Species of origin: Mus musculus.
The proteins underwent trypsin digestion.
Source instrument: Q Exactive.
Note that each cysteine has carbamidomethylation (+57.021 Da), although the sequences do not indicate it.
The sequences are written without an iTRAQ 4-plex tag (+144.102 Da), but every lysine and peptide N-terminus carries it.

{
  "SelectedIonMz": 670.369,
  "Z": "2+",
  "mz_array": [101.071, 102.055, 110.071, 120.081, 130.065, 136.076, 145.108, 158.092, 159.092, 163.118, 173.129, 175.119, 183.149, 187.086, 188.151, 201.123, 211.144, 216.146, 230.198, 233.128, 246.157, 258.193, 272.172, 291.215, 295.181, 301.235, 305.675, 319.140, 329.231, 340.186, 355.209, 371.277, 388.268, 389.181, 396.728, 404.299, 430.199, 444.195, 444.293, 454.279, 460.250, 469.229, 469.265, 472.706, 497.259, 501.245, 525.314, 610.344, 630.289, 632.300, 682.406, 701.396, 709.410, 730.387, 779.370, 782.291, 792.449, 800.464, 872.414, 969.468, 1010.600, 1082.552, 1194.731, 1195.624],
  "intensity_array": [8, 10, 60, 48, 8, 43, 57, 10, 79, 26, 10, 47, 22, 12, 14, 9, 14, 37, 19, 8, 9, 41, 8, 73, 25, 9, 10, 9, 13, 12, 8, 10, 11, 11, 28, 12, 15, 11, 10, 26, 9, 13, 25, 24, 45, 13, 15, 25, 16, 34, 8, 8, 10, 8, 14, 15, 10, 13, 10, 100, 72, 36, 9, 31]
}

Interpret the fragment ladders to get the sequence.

A precursor at m/z 670.369 with charge 2+ means a neutral mass of 1338.723 Da.

Reading from the C-terminal end, the y series starts at water plus a proton (19.018):
y1 175.119: +156.101 = R
y3 501.245: +326.126 = a mass that would fit Y + Y
y4 630.289: +129.044 = E
y6 872.414: +242.125 = a mass that would fit E + L/I
y7 969.468: +97.054 = P
y8 1082.552: +113.084 = L/I
Between the last y ion and the whole peptide (MH+): 257.18 = L/I with the terminal +144.10

b series, N-terminal end first, starting from the mass of a proton (1.007):
b1 258.193: +257.186 = L/I with the terminal +144.10
b2 371.277: +113.084 = L/I

Together the steps give LLP[gap 242.125]E[gap 326.126]R, with each open stretch written as its mass. I and L are not distinguished.

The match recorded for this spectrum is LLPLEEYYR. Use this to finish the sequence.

242.125 = LE (calculated 242.127)
326.126 = YY (calculated 326.127)
Its calculated mass is 1338.731 Da, and the precursor gives 1338.723.

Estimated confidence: near certain
Ions assigned:
- 102.06: immonium E
- 136.08: immonium Y
- 145.11: cleaved tag
- 158.09: y1-NH3
- 175.12: y1
- 230.20: a1
- 258.19: b1
- 340.19: internal-PLE
- 371.28: b2
- 469.23: internal-PLEE
- 501.25: y3
- 630.29: y4
- 872.41: y6
- 969.47: y7
- 1082.55: y8